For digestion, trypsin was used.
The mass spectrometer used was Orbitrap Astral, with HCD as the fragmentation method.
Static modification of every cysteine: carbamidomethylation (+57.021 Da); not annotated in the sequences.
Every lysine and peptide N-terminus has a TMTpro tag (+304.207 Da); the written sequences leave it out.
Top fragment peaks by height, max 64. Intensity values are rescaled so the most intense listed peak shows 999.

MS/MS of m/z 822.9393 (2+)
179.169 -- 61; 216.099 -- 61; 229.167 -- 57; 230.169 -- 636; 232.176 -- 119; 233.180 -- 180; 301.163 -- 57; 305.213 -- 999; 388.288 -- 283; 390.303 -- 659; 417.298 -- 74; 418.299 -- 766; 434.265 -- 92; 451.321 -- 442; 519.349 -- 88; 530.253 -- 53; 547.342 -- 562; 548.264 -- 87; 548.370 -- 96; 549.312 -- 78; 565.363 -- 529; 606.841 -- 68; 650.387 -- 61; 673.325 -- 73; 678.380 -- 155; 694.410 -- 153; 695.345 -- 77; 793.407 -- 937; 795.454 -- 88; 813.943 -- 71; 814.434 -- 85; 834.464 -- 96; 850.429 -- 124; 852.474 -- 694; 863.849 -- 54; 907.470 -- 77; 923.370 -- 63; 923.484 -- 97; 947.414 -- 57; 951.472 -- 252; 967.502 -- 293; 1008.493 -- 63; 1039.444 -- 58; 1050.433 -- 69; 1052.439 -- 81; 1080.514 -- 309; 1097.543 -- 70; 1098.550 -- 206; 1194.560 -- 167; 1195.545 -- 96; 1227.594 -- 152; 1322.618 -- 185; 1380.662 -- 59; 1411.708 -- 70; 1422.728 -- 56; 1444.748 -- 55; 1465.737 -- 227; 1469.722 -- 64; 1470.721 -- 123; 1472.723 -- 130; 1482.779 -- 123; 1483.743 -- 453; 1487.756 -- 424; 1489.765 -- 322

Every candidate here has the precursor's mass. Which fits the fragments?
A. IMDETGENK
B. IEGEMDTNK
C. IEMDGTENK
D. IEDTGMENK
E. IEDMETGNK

Choice C, IEMDGTENK. Ion types: b and y; matched: 10 for A, 8 for B, 16 for C, 10 for D and 10 for E.

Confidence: near certain, 99%
Fragment ions: 305.213 is tag ion | 390.303 is a1 | 418.299 is b1 | 451.321 is y1 | 519.349 is a2 | 547.342 is b2 | 565.363 is y2 | 650.387 is a3 | 678.380 is b3 | 694.410 is y3 | 793.407 is b4 | 795.454 is y4 | 813.943 is precursor-H2O++ | 814.434 is precursor-NH3++ | 834.464 is y5-H2O | 850.429 is b5 | 852.474 is y5 | 923.484 is a6 | 951.472 is b6 | 967.502 is y6 | 1080.514 is b7 | 1098.550 is y7 | 1194.560 is b8 | 1227.594 is y8